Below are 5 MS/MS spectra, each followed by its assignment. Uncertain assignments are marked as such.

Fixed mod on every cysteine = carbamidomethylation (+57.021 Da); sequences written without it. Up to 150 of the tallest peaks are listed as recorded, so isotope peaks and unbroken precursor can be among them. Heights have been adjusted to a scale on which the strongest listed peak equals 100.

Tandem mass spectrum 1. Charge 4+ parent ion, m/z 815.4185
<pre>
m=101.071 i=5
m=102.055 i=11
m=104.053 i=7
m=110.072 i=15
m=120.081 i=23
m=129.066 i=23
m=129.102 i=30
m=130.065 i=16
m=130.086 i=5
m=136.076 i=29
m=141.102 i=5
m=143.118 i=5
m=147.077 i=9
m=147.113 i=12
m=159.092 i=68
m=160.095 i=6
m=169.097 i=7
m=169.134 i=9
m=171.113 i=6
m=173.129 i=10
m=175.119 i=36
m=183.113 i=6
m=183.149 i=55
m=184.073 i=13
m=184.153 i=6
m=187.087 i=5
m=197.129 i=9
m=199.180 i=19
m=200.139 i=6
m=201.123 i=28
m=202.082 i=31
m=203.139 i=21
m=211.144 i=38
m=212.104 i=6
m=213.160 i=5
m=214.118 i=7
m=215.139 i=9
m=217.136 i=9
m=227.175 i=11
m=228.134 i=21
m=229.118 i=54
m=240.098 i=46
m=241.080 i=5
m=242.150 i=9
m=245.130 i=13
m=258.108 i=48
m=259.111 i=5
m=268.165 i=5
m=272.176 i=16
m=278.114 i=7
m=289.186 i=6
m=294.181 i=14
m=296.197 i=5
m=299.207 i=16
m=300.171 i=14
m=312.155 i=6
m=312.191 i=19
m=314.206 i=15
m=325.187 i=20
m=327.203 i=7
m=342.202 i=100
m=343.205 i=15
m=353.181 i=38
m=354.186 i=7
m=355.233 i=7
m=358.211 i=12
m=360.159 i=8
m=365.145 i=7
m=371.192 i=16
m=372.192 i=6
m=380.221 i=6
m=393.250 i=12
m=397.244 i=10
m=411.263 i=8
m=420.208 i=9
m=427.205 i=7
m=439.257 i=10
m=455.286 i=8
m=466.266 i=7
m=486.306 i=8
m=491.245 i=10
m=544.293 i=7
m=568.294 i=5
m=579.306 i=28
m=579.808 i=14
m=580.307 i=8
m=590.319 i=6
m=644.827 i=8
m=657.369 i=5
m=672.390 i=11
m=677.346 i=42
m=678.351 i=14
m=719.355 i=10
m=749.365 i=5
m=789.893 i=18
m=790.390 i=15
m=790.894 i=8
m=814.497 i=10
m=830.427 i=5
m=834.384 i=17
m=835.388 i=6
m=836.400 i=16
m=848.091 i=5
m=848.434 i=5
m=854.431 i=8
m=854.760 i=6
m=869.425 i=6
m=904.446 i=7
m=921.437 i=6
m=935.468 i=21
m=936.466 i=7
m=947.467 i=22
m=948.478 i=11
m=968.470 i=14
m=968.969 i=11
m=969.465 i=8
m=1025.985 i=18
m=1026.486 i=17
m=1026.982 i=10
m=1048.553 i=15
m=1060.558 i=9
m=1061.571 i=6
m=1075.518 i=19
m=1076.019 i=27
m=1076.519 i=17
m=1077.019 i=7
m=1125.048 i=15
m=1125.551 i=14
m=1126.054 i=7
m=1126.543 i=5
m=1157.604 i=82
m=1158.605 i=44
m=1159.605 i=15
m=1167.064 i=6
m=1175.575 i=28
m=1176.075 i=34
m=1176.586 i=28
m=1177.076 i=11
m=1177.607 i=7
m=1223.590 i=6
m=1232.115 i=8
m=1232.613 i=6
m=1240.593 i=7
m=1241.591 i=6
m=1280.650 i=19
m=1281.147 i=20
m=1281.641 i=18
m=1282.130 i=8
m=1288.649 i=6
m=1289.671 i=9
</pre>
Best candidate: EQLLGGVPLTVVDELDRPLSGFEDHLHDR picked at isotope +2 (fairly high)
Peak annotations:
- 101.071: imm Q
- 102.055: a1
- 110.072: imm H
- 120.081: imm F
- 175.119: y1
- 214.118: int. GGV
- 228.134: int. LGG
- 240.098: b2-H2O
- 241.080: b2-NH3
- 258.108: b2
- 259.111: b2 isotope
- 294.181: int. PLT-H2O
- 296.197: int. LTV-H2O
- 312.191: int. PLT
- 314.206: int. LTV
- 327.203: int. LGGV
- 353.181: b3-H2O
- 354.186: b3-H2O isotope
- 355.233: int. QLL
- 371.192: b3
- 372.192: b3 isotope
- 411.263: int. VPLT
- 427.205: y3
- 466.266: b4-H2O
- 677.346: y5
- 678.351: y5 isotope
- 789.893: y13^2
- 790.390: y13^2 isotope
- 790.894: y13^2 2nd isotope
- 968.470: y16^2
- 968.969: y16^2 isotope
- 969.465: y16^2 2nd isotope
- 1025.985: y17^2
- 1026.486: y17^2 isotope
- 1026.982: y17^2 2nd isotope
- 1075.518: y18^2
- 1076.019: y18^2 isotope
- 1076.519: y18^2 2nd isotope
- 1077.019: y18^2 3rd isotope
- 1125.048: y19^2
- 1125.551: y19^2 isotope
- 1126.054: y19^2 2nd isotope
- 1167.064: y20-NH3^2
- 1175.575: y20^2
- 1176.075: y20^2 isotope
- 1176.586: y20^2 2nd isotope
- 1223.590: y21-NH3^2
- 1232.115: y21^2
- 1232.613: y21^2 isotope
- 1280.650: y22^2
- 1281.147: y22^2 isotope
- 1281.641: y22^2 2nd isotope

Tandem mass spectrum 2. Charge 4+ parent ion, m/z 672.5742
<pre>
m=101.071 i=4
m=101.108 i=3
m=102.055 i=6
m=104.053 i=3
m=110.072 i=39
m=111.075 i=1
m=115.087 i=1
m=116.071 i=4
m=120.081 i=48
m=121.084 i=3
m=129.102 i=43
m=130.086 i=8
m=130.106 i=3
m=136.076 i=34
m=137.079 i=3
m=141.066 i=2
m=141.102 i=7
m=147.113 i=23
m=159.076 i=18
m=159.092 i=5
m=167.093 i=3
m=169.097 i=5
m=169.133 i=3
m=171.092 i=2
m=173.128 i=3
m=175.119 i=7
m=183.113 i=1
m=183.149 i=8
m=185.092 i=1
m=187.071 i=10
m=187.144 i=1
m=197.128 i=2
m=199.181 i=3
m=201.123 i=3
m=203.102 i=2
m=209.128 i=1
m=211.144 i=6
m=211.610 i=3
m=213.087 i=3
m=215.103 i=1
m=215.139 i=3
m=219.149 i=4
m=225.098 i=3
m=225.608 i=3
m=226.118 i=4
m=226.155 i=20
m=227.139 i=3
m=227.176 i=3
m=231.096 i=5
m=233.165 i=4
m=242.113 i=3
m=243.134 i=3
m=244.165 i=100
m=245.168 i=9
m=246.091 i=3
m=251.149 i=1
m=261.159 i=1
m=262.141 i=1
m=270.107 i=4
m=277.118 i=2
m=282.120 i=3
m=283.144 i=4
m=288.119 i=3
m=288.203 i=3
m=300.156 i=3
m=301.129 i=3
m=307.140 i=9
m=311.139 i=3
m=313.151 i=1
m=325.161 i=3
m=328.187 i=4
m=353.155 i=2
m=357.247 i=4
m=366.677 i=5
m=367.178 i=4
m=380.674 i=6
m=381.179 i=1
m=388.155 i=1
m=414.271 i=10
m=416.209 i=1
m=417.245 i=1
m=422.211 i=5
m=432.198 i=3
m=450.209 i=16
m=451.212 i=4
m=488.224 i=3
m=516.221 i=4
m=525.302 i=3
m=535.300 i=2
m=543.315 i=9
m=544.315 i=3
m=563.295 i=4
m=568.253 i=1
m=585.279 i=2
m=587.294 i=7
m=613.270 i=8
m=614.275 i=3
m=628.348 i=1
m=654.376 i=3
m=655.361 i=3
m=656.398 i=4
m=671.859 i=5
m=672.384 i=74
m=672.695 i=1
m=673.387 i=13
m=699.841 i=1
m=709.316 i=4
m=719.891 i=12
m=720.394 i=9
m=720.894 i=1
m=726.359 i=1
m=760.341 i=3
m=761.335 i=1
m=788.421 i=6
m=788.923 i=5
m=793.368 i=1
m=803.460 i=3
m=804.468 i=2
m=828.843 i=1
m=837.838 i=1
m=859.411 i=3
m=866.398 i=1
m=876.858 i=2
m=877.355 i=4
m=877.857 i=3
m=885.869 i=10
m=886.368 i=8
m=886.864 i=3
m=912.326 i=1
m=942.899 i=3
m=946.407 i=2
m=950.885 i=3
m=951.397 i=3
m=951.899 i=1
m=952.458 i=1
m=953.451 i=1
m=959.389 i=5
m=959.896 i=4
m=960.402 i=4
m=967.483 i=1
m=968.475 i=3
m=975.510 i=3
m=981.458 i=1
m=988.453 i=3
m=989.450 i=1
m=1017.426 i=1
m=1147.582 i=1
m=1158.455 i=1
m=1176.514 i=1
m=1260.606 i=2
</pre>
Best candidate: LPAGSHYFVEMGHN(+0.98)GNGDFIEGLPK (low); else LPAGSHYFVEMGHNGN(+0.98)GDFIEGLPK (low); else LPAGSHYFVEMGHNGNGDFIEGLPK picked at isotope +1 (very low)
Peak annotations (first sequence):
- 101.108: imm K
- 102.055: imm E
- 104.053: imm M
- 110.072: imm H
- 111.075: imm H isotope
- 120.081: imm F
- 121.084: imm F isotope
- 129.102: y1-H2O
- 130.086: y1-NH3
- 130.106: y1-H2O isotope
- 136.076: imm Y
- 137.079: imm Y isotope
- 141.102: int. PA-CO
- 147.113: y1
- 159.076: int. EG-CO
- 169.097: int. PA
- 183.149: a2
- 187.071: int. EG
- 211.144: b2
- 215.139: int. IE-CO
- 225.098: int. SH
- 226.118: int. PAG
- 226.155: y2-H2O
- 227.139: y2-NH3
- 233.165: int. FI-CO
- 243.134: int. IE
- 244.165: y2
- 245.168: y2 isotope
- 261.159: int. FI
- 282.120: int. GSH
- 283.144: int. YF-CO
- 300.156: int. IEG
- 301.129: int. HY
- 311.139: int. YF
- 313.151: int. PAGS
- 353.155: int. AGSH
- 357.247: y3
- 414.271: y4
- 450.209: int. PAGSH
- 451.212: int. PAGSH isotope
- 525.302: y5-H2O
- 535.300: a6
- 543.315: y5
- 544.315: y5 isotope
- 563.295: b6
- 613.270: int. PAGSHY
- 614.275: int. PAGSHY isotope
- 656.398: y6
- 699.841: y13^2
- 726.359: b7
- 803.460: y7
- 804.468: y7 isotope
- 942.899: b18^2
- 975.510: y9
- 981.458: y18^2

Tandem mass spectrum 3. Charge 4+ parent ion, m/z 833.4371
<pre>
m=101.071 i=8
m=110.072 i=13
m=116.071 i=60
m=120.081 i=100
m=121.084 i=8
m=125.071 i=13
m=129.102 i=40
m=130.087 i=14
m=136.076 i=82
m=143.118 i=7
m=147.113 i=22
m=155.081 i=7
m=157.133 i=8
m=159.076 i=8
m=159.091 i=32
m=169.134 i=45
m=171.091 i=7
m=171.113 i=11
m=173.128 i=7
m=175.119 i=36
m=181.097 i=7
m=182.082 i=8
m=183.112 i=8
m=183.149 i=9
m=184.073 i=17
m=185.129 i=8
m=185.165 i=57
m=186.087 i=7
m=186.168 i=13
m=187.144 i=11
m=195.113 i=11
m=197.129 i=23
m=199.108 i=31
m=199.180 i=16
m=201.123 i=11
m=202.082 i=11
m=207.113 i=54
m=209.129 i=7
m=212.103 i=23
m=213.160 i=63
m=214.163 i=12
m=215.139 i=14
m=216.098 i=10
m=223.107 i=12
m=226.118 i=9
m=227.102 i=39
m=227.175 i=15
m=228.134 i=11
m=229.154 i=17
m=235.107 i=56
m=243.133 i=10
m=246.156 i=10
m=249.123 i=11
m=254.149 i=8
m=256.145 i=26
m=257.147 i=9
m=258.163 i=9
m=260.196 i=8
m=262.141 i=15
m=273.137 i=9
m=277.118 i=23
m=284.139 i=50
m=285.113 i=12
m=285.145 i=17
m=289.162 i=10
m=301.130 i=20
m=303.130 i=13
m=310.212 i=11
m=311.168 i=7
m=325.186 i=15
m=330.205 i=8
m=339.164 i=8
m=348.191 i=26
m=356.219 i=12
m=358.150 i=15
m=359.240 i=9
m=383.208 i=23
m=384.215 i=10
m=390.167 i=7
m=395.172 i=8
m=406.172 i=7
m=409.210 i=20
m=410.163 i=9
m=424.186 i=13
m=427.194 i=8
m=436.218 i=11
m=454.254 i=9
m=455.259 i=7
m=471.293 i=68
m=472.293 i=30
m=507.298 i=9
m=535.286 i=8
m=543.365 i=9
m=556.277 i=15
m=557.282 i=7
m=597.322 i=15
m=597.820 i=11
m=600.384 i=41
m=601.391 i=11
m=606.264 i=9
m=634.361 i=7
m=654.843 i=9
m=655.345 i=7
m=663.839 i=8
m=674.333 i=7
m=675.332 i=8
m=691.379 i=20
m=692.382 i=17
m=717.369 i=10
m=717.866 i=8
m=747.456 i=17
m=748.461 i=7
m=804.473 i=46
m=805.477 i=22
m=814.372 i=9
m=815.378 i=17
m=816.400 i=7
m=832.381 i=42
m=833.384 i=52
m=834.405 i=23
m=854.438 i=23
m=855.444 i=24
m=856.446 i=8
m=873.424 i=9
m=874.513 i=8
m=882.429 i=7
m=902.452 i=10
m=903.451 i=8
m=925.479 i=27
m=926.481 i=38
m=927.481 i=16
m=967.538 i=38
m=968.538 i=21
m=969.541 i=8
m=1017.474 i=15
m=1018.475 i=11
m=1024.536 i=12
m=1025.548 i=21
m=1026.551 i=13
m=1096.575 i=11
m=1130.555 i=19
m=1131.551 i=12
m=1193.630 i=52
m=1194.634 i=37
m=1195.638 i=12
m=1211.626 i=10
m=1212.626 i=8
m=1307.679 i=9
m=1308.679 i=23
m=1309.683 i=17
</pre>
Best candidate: AYIANSIEKDNAGISNTISATPEYGFGALLAR picked at isotope +3 (medium); else AYIAN(+0.98)SIEKDNAGISNTISATPEYGFGALLAR picked at isotope +2 (very low); else AYIANSIEKDN(+0.98)AGISNTISATPEYGFGALLAR picked at isotope +2 (very low); else AYIANSIEKDNAGISN(+0.98)TISATPEYGFGALLAR picked at isotope +2 (very low)
Peak annotations (first sequence):
- 120.081: imm F
- 121.084: imm F isotope
- 136.076: imm Y
- 175.119: y1
- 207.113: a2
- 235.107: b2
- 246.156: y2
- 303.130: int. SNT
- 348.191: b3
- 359.240: y3
- 390.167: int. PEY
- 543.365: y5
- 597.322: y11^2
- 597.820: y11^2 isotope
- 600.384: y6
- 601.391: y6 isotope
- 674.333: b13^2
- 747.456: y7
- 748.461: y7 isotope
- 804.473: y8
- 805.477: y8 isotope
- 873.424: b17-NH3^2
- 925.479: y18-H2O^2
- 967.538: y9
- 968.538: y9 isotope
- 969.541: y9 2nd isotope
- 1096.575: y10
- 1193.630: y11
- 1194.634: y11 isotope
- 1195.638: y11 2nd isotope

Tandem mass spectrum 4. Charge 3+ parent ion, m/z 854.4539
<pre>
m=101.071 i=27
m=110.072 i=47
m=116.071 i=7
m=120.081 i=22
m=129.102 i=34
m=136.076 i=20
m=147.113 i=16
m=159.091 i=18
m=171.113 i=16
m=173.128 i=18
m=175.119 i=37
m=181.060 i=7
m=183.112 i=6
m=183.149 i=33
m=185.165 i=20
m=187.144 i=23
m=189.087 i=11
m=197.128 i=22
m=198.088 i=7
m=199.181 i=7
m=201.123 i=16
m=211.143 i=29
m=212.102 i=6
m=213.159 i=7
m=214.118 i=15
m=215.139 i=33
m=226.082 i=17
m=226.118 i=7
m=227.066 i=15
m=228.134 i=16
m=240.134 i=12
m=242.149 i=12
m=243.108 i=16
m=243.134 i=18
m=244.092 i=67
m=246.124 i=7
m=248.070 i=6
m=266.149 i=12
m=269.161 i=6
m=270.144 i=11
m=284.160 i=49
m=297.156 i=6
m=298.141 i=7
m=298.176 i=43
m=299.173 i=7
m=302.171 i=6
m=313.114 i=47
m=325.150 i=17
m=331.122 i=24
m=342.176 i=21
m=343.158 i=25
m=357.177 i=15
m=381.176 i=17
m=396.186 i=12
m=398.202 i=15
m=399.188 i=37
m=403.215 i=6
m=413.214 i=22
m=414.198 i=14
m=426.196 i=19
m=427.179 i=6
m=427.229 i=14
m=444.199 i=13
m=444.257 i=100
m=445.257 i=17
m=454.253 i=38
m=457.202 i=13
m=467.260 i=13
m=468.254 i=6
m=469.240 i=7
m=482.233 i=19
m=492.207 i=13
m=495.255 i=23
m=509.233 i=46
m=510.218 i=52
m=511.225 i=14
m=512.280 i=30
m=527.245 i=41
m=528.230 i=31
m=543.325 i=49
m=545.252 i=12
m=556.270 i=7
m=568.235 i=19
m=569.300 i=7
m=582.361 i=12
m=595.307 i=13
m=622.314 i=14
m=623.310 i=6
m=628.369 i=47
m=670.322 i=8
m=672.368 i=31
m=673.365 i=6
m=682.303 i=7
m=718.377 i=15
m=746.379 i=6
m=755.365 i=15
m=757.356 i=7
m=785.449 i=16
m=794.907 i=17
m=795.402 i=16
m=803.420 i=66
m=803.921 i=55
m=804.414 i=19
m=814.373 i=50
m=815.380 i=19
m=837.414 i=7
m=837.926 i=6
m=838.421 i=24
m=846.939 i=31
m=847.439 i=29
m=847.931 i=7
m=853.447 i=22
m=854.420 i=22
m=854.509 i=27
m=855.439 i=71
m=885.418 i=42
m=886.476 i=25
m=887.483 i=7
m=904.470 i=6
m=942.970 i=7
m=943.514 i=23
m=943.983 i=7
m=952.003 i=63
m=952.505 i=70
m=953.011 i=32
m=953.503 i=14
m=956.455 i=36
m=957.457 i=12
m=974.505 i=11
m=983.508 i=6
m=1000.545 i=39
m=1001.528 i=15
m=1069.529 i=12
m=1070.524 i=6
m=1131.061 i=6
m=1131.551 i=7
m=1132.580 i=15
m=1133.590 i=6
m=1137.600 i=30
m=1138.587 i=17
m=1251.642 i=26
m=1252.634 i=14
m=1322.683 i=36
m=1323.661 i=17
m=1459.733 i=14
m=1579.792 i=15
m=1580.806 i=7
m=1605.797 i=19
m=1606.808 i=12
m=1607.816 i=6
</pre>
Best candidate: QDSLTIPLSPSVANHNTIEVPATR picked at isotope +1 (high)
Peak annotations:
- 101.071: a1
- 110.072: imm H
- 175.119: y1
- 214.118: y4-NH3^2
- 226.082: b2-H2O
- 227.066: b2-NH3
- 244.092: b2
- 266.149: int. PSV-H2O
- 270.144: int. PAT
- 284.160: int. PSV
- 298.176: int. PLS
- 302.171: int. SLT
- 313.114: b3-H2O
- 331.122: b3
- 426.196: b4-H2O
- 427.179: b4-NH3
- 427.229: y4-NH3
- 444.257: y4
- 445.257: y4 isotope
- 469.240: int. PSVAN
- 527.245: b5-H2O
- 528.230: b5-NH3
- 543.325: y5
- 545.252: b5
- 569.300: y10^2
- 672.368: y6
- 673.365: y6 isotope
- 746.379: y14-NH3^2
- 785.449: y7
- 794.907: y15-NH3^2
- 795.402: y15-NH3^2 isotope
- 803.420: y15^2
- 803.921: y15^2 isotope
- 837.926: b16^2
- 838.421: y16-NH3^2
- 846.939: y16^2
- 847.439: y16^2 isotope
- 952.003: y18^2
- 952.505: y18^2 isotope
- 953.011: y18^2 2nd isotope
- 983.508: y9-NH3
- 1000.545: y9
- 1137.600: y10
- 1251.642: y11
- 1322.683: y12

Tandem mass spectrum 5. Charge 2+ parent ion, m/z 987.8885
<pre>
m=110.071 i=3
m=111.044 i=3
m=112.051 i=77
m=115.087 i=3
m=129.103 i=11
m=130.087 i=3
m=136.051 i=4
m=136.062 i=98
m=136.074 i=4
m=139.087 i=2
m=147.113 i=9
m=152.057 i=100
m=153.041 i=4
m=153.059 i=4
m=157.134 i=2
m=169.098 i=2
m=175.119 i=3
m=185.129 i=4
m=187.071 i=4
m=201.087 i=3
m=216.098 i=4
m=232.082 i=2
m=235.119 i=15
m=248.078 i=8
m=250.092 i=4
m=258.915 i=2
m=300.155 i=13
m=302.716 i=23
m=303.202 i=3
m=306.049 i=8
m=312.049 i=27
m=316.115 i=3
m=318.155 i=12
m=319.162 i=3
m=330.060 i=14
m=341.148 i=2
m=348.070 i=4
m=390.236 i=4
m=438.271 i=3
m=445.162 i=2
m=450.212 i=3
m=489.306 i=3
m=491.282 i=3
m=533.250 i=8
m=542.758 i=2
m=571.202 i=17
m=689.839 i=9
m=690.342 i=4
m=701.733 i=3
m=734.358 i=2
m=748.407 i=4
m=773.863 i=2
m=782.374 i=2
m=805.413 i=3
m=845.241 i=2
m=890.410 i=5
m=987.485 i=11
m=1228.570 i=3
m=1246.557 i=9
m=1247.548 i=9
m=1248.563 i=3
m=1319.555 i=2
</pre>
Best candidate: LADAEEDS(+79.97)EEADQTSGVK picked at isotope +1 (medium); else LADAEEDS(+79.97)EEADQ(+0.98)TSGVK (very low)
Peak annotations (first sequence):
- 129.103: y1-H2O
- 130.087: y1-NH3
- 147.113: y1
- 157.134: a2
- 185.129: b2
- 300.155: b3
- 303.202: y3
- 390.236: y4
- 491.282: y5
- 734.358: y7
- 805.413: y8

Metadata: Organism of origin: Neurospora crassa. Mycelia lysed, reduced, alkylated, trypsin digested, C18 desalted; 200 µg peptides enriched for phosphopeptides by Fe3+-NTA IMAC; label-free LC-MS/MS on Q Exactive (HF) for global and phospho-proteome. The digesting enzyme was trypsin.